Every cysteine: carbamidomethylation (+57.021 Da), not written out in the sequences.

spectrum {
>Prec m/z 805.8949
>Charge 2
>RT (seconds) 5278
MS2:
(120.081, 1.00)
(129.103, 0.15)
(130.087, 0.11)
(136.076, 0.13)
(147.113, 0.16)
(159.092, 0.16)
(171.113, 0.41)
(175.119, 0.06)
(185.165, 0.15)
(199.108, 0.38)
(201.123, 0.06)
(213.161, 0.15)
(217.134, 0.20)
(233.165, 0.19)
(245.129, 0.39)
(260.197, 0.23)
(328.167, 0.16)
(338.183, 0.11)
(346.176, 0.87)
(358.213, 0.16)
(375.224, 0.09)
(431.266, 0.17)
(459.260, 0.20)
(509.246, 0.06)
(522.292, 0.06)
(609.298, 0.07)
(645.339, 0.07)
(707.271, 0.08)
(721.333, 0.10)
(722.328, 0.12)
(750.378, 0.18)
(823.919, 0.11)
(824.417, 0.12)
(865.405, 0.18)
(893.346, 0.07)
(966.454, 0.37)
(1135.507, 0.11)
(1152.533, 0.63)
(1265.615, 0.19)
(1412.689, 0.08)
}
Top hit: TPFIWTDNNFDLK, 99%
Modifications: none
Calculated mass: 1609.7777 Da
Mass error: -1.5 ppm
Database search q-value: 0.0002
Source protein: 1,4-alpha-glucan branching enzyme (glgB, Q182L3)
Position in protein: 153-165
Measured neutral mass: 1609.775 Da
Residues whose order the peaks leave open: T1-P2
Interpreted peaks:
| m/z | ion |
|---|---|
| 120.081 | imm(F) |
| 129.103 | y1-H2O |
| 130.087 | y1-NH3 |
| 147.113 | y1 |
| 159.092 | imm(W) |
| 171.113 | a2 |
| 199.108 | b2 |
| 217.134 | int. PF-CO |
| 245.129 | int. PF |
| 260.197 | y2 |
| 328.167 | b3-H2O |
| 346.176 | b3 |
| 358.213 | int. PFI |
| 375.224 | y3 |
| 431.266 | a4 |
| 459.260 | b4 |
| 522.292 | y4 |
| 645.339 | b5 |
| 750.378 | y6 |
| 865.405 | y7 |
| 966.454 | y8 |
| 1135.507 | y9-NH3 |
| 1152.533 | y9 |
| 1265.615 | y10 |
| 1412.689 | y11 |

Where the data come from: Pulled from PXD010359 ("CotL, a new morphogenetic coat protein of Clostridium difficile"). Source species: Clostridioides difficile 630. Enzyme: trypsin. Fragmentation by HCD; spectra measured on Q Exactive HF.